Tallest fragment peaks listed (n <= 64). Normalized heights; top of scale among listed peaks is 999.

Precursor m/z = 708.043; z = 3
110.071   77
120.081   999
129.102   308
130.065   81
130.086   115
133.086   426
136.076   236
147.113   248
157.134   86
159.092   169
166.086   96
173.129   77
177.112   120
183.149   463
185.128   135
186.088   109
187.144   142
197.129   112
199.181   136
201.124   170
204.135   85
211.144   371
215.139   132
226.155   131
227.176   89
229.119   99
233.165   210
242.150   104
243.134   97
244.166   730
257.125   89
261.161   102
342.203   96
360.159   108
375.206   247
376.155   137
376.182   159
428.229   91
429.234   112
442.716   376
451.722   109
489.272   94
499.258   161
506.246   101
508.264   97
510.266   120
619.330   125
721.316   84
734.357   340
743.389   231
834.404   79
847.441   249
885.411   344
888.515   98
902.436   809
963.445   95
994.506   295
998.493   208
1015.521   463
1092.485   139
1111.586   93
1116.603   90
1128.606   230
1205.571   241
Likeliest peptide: QELRPYDIIFLDIMMPK
Est. probability: 99%
Chemical formula: C98H156N22O26S2
Theoretical neutral mass: 2121.1003 Da
Share of listed intensity explained: 68%
Bond coverage: 10 of 16
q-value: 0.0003
Observed mass: 2121.107 Da
Peak annotations:
110.071   77 [?]
120.081   999 [imm. F]
129.102   308 [y1-H2O]
130.065   81 [?]
130.086   115 [y1-NH3]
133.086   426 [?]
136.076   236 [imm. Y]
147.113   248 [y1]
157.134   86 [?]
159.092   169 [?]
166.086   96 [?]
173.129   77 [?]
177.112   120 [?]
183.149   463 [?]
185.128   135 [?]
186.088   109 [?]
187.144   142 [?]
197.129   112 [?]
199.181   136 [int II-CO]
201.124   170 [int DI-CO]
204.135   85 [?]
211.144   371 [?]
215.139   132 [int EL-CO]
226.155   131 [y2-H2O]
227.176   89 [int II]
229.119   99 [int DI]
233.165   210 [int IF-CO]
242.150   104 [?]
243.134   97 [int EL]
244.166   730 [y2]
257.125   89 [?]
261.161   102 [int IF]
342.203   96 [int DII]
360.159   108 [int DIM]
375.206   247 [y3]
376.155   137 [?]
376.182   159 [?]
428.229   91 [?]
429.234   112 [?]
442.716   376 [b7-H2O^2]
451.722   109 [b7^2]
489.272   94 [int DIIF]
499.258   161 [b8-H2O^2]
506.246   101 [y4]
508.264   97 [b8^2]
510.266   120 [b4-NH3]
619.330   125 [y5]
721.316   84 [?]
734.357   340 [y6]
743.389   231 [b12-H2O^2]
834.404   79 [?]
847.441   249 [y7]
885.411   344 [b7-NH3]
888.515   98 [?]
902.436   809 [b7]
963.445   95 [?]
994.506   295 [y8]
998.493   208 [b8-NH3]
1015.521   463 [b8]
1092.485   139 [?]
1111.586   93 [b9-NH3]
1116.603   90 [?]
1128.606   230 [b9]
1205.571   241 [?]

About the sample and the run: Digestion protease: trypsin. Spectra were recorded on Orbitrap Exploris 480 using HCD fragmentation.